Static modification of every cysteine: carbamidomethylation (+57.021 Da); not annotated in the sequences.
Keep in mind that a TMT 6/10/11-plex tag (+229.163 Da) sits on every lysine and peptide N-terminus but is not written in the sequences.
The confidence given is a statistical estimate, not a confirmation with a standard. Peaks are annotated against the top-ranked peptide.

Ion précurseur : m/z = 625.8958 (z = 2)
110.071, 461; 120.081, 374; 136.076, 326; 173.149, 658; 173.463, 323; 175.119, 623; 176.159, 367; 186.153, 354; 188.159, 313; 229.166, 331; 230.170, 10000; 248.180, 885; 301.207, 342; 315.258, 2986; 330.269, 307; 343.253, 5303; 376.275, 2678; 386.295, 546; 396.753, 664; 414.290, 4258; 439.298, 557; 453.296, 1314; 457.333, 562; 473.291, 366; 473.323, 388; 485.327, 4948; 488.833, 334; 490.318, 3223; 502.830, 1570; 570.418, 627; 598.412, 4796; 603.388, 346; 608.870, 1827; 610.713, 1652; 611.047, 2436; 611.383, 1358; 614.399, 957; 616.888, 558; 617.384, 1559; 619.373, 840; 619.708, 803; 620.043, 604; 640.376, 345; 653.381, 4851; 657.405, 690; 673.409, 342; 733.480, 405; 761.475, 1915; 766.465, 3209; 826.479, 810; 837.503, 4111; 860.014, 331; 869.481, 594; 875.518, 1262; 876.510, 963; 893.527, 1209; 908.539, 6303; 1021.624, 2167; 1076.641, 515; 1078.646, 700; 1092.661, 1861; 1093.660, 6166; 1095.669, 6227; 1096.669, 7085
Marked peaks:
Y immonium: 136.076
cleaved tag: 230.170
a1+: 315.258
b1+: 343.253
y1+: 376.275
a2+: 386.295
b2+: 414.290
a3+: 457.333
y2-NH3+: 473.291
b3+: 485.327
y2+: 490.318
a4+: 570.418
b4+: 598.412
precursor-H2O++: 616.888
precursor-NH3++: 617.384
y3+: 653.381
a5+: 733.480
b5+: 761.475
y4+: 766.465
y5+: 837.503
b6+: 875.518
y6+: 908.539
Proposed peptide: LAALYNK
Match confidence: 60%
Other candidates: LAAIYNK (40%)

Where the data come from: The sample originates from Thermochaetoides thermophila. The sample: strain: CGMCC 3.17990; material: mycelium; medium: CCM medium; time: 3 days growth; temperature: 30, 50 and 55 °C mixed in one TMT set; fraction: 12. The sample was digested using trypsin. Setup: Q Exactive Plus, HCD.